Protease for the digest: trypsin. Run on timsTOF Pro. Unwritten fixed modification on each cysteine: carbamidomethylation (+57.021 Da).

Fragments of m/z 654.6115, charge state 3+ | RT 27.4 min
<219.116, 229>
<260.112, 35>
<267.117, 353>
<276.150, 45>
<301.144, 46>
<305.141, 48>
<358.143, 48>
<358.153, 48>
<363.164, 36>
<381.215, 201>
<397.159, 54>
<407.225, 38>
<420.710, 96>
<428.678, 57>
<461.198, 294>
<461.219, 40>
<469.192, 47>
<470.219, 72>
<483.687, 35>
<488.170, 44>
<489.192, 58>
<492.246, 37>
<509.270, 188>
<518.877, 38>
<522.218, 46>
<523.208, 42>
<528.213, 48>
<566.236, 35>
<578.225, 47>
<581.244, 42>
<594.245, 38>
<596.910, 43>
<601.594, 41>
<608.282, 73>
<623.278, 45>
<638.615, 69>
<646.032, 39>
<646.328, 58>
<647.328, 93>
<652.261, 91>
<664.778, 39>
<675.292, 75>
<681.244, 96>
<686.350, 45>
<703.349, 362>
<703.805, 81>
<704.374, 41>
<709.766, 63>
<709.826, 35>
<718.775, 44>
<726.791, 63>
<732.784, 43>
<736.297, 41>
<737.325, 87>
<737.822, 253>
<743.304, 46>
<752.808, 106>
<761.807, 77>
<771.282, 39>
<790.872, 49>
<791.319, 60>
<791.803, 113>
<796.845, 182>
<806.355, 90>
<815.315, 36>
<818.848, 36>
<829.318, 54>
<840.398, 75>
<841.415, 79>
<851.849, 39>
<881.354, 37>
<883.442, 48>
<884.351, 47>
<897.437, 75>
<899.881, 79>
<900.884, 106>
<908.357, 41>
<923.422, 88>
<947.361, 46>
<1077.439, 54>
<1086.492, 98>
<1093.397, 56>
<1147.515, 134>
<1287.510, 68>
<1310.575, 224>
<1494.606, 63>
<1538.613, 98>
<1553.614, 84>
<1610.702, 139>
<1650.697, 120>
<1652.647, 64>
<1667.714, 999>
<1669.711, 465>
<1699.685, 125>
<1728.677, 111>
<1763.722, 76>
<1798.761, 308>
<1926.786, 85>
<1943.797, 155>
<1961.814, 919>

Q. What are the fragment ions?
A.
267.117  a2
358.153  internal GHY
363.164  internal QFS
381.215  y3
420.710  y7 2+
461.198  a4
488.170  b7 2+
489.192  b4
492.246  y4-NH3
509.270  y4
646.328  y5
652.261  b5
703.349  y6
737.325  y11 2+
791.319  b12 2+
796.845  y12-H2O 2+
815.315  b6
840.398  y7
899.881  y14 2+
908.357  b14 2+
1147.515  y9
1310.575  y10
1610.702  y12
1650.697  y13-NH3
1667.714  y13
1728.677  b13
1798.761  y14
1961.814  prec

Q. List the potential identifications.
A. YMGHYYCFHGHQFSK
Posterior probability: 0.99
Lower-ranked matches: none close

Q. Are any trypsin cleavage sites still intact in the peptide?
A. Count: 0.

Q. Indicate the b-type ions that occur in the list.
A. b4, b5, b6, b7, b12, b13 and b14.

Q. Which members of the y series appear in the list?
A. y3, y4, y5, y6, y7, y9, y10, y11, y12, y13 and y14.

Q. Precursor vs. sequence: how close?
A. The expected m/z is 654.6119, making the error -0.5 ppm.